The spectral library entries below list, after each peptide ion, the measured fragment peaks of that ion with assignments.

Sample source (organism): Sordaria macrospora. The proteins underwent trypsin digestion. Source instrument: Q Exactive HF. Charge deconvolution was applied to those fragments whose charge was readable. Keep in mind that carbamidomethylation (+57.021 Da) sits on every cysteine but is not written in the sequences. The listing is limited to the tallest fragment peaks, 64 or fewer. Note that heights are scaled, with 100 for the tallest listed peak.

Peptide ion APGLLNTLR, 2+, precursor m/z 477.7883
70.066|46 [P immonium] 72.082|19
84.045|6 84.081|11
86.097|100 [L/I immonium] 101.072|5
102.056|9 110.072|7
120.081|35 127.087|4
129.103|14 130.087|7
136.076|65 141.102|18 [a2]
143.118|6 147.113|15
155.082|12 158.093|6 [y1-NH3]
169.098|8 [b2] 169.134|4
175.119|27 [y1] 181.097|5
183.113|9 185.165|12
189.123|5 197.129|16
199.181|22 200.140|7
201.124|7 202.086|5
213.160|6 215.139|19
219.113|6 225.123|8
226.119|7 [b3] 227.177|6
228.135|7 233.166|9
244.166|32 261.155|9
265.119|40 268.165|7 [internal PGL]
293.114|29 303.177|8
311.207|6 328.188|6
339.166|14 355.199|12
402.246|26 486.294|12
503.295|13 [y4] 515.330|17
527.331|10 613.369|38
616.379|18 [y5] 618.304|6
662.401|38 713.420|6
728.394|8 729.454|4
741.425|9 786.488|27 [y7]
791.444|7 883.539|33 [y8]
Chance of being right: 99%

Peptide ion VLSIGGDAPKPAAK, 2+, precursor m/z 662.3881
101.072|3 110.072|4
120.081|5 129.103|9 [y1-H2O]
130.086|4 [y1-NH3] 136.076|5
147.113|9 [y1] 158.092|3
173.129|26 175.119|12
180.102|7 183.113|3
185.165|45 [a2] 200.104|2
201.124|17 [y2-NH3] 213.160|35 [b2]
218.150|4 [y2] 226.155|21 [internal PK]
229.118|3 240.135|3 [internal PAA]
258.146|4 [internal SIG] 261.127|3
262.152|15 282.182|32 [b3-H2O]
283.146|2 296.196|4
300.192|30 [b3] 339.206|2
341.218|6 343.163|2 [internal IGGD]
367.270|5 385.282|3
386.240|27 [y4] 395.269|5 [b4-H2O]
415.207|3 416.193|3
430.198|2 433.220|4
460.257|2 465.284|5 [internal PKPAA]
483.224|3 526.269|2
597.306|2 611.388|21 [y6]
644.382|2 645.374|4
682.426|22 [y7] 765.397|3
787.358|3 797.458|5 [y8]
854.476|17 [y9] 893.488|4 [y10-H2O]
911.496|100 [y10] 931.436|3
940.520|2 950.418|3
1024.582|30 [y11] 1062.483|3
1093.604|4 [y12-H2O] 1097.482|4
1111.613|70 [y12] 1224.705|10 [y13]
1258.593|2 1306.637|2
Chance of being right: 99%

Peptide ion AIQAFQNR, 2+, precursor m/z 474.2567
70.066|19 72.082|16
74.061|5 84.045|21 [Q-NH3 immonium]
84.081|9 86.091|3
86.097|80 [L/I immonium] 101.072|34 [Q immonium]
102.055|5 110.072|14
112.088|3 [R-NH3 immonium] 120.081|22 [F immonium]
129.102|11 130.087|2
136.076|12 141.102|2
143.118|9 147.113|7
154.098|2 155.082|5
157.134|100 [a2] 158.093|5 [y1-NH3]
169.097|2 171.114|10
172.108|3 [internal QA-CO] 173.128|6
175.119|28 [y1] 182.093|3
185.129|29 [b2] 200.103|5 [internal QA]
219.113|2 [internal AF] 226.155|2
242.151|3 [internal IQ] 246.156|7
252.135|3 260.197|2
270.145|2 272.135|5 [y2-NH3]
274.135|5 [y4-NH3 2+] 276.133|5 [internal FQ]
282.647|3 [y4 2+] 289.162|12 [y2]
313.188|14 [b3] 317.195|11
330.144|2 341.183|2
347.173|4 [internal QAF] 380.193|7
383.167|2 400.193|7 [y3-NH3]
417.219|16 [y3] 430.278|3
444.723|5 508.253|7
564.290|35 [y4] 579.290|9
635.327|55 [y5] 676.346|31
745.374|66 746.361|14 [y6-NH3]
763.235|2 763.385|51 [y6]
816.400|7 834.406|2
Chance of being right: 99%

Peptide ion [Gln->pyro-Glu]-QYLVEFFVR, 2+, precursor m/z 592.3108
86.097|65 [L/I immonium] 89.060|1
120.081|8 [F immonium] 129.103|1
130.065|1 136.076|4 [Y immonium]
158.093|1 [y1-NH3] 159.092|5
175.103|1 175.119|23 [y1]
185.165|14 [internal LV-CO] 199.180|2
201.124|6 [internal VE-CO] 213.160|4 [internal LV]
219.149|1 229.119|12 [internal VE]
239.095|1 243.134|1
247.108|8 [a2] 257.162|5 [y2-NH3]
274.188|9 [y2] 275.102|3 [b2]
277.118|4 [internal EF] 285.010|4
295.144|2 [internal FF] 299.062|2
314.172|1 342.202|3 [internal LVE]
355.070|12 360.193|10 [a3]
388.187|33 [b3] 404.228|3 [y3-NH3]
406.176|2 [internal EFF-H2O] 421.256|18 [y3]
424.187|3 [internal EFF] 427.249|1
459.263|5 [a4] 463.250|1
487.256|8 [b4] 550.283|5
568.325|50 [y4] 616.294|2 [b5]
655.367|2 679.360|8 [y5-H2O]
680.345|3 [y5-NH3] 697.368|100 [y5]
793.383|1 796.437|32 [y6]
908.407|3 909.514|4 [y7]
Chance of being right: 99%

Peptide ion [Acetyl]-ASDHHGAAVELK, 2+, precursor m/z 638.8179
102.056|7 [E immonium] 110.072|46 [H immonium]
114.056|3 [b1] 129.103|45 [y1-H2O]
130.087|29 [y1-NH3] 136.076|6
147.113|59 [y1] 175.120|7
223.108|4 225.099|3
229.118|5 [internal VE] 242.187|9 [y2-H2O]
244.167|7 246.156|7
251.104|7 258.098|3
260.197|66 [y2] 275.126|9 [internal HH]
337.162|4 [internal HGAA] 350.171|3
371.230|19 [y3-H2O] 389.240|12 [y3]
408.235|3 425.178|19 [a4]
428.213|3 436.234|6
453.173|37 [b4] 469.277|5
488.311|5 [y4] 513.313|4
538.264|7 559.351|5 [y5]
562.238|11 [a5] 565.276|15
590.232|21 [b5] 629.814|20 [p-H2O 2+]
630.306|12 [p-NH3 2+] 647.254|10 [b6]
667.304|5 678.362|5
687.406|34 [y7] 700.278|3 [b7-H2O]
702.335|8 718.290|33 [b7]
761.334|5 [a8] 769.353|6
771.315|3 [b8-H2O] 771.323|6
789.328|81 [b8] 824.464|43 [y8]
860.402|27 [a9] 870.389|5 [b9-H2O]
888.397|46 [b9] 926.489|12
961.523|32 [y9] 989.444|11 [a10]
999.430|16 [b10-H2O] 1017.440|98 [b10]
1057.532|3 1130.520|5 [b11]
1131.541|4 1145.576|8 [y11-H2O]
1163.582|8 [y11] 1276.630|100 [p]
Chance of being right: 99%

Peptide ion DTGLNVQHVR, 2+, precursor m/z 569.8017
84.082|5 86.097|27 [L/I immonium]
110.072|5 [H immonium] 129.103|9
143.118|11 [internal GL-CO] 144.066|19
169.061|3 171.077|4
171.112|6 [internal GL] 175.119|31 [y1]
186.088|4 186.124|5 [internal NV-CO]
189.087|29 [a2] 199.072|18 [b2-H2O]
211.072|3 214.120|3 [internal NV]
217.082|14 [b2] 223.155|6
226.119|7 228.135|9 [internal LN]
256.093|57 [b3-H2O] 274.104|33 [b3]
274.188|19 [y2] 285.155|8 [internal GLN]
324.120|7 339.203|10
341.142|3 341.186|3
359.192|9 [a4] 359.240|10
387.189|6 [b4] 394.222|4 [y3-NH3]
405.146|5 411.247|34 [y3]
421.136|4 436.220|19
438.159|4 454.230|16
456.165|7 484.172|4
497.274|3 501.231|4 [b5]
521.297|5 [y4-H2O] 522.282|6 [y4-NH3]
539.307|54 [y4] 549.290|4
551.245|7 552.231|4
600.299|4 [b6] 638.375|37 [y5]
735.389|12 [y6-NH3] 752.417|100 [y6]
763.391|8 865.505|17 [y7]
876.470|5 889.457|6
905.494|5 [y8-NH3] 905.503|3
922.523|60 [y8] 1015.535|6
1023.569|12 [y9] 1074.483|3
1092.500|7 1120.578|14
Chance of being right: 99%